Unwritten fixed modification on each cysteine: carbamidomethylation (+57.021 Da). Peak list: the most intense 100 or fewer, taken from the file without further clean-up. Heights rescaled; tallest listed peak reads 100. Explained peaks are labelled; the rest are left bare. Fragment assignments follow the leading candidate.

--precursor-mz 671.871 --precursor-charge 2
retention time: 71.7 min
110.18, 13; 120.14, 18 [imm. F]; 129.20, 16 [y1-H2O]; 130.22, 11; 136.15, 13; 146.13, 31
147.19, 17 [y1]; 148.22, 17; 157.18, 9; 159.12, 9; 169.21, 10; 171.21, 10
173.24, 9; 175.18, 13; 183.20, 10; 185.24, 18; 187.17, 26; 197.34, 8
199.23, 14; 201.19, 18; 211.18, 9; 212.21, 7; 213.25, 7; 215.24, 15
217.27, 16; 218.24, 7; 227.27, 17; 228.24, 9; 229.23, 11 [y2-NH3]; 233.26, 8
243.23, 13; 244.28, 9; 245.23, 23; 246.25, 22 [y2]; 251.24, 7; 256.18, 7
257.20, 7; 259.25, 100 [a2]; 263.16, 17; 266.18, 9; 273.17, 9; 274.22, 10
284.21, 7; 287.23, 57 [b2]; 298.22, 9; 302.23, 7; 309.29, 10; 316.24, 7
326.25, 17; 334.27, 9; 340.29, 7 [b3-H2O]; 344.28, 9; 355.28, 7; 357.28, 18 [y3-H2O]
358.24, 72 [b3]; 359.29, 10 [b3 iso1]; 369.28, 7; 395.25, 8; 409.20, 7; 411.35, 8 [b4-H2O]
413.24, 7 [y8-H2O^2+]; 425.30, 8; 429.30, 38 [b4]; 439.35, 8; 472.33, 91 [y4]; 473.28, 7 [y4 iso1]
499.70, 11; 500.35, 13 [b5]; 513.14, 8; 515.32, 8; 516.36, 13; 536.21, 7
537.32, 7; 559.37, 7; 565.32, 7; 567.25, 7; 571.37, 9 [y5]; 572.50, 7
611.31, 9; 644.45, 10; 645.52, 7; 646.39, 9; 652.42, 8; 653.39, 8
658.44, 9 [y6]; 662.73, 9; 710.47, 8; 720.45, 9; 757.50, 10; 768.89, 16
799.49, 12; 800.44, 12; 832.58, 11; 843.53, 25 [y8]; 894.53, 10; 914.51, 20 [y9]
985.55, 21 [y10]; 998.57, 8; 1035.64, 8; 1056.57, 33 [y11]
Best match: [+26.0157]-LFAAAGQSVPEVK, probability 0.90
Monoisotopic mass: 1341.7293 Da
Share of listed intensity explained: 44%
Bond coverage: 9 of 12
Residues whose order the peaks leave open: L1-F2, G6-Q7, P10-E11

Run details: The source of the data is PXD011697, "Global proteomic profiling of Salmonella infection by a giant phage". Sample organism: Salmonella phage SPN3US. Sample conditions: material: cells; medium: M9CA medium with glucose. Digestion: trypsin. The peptides were measured on Orbitrap Fusion Lumos. Low-resolution MS/MS; allow 0.5 m/z on fragment masses.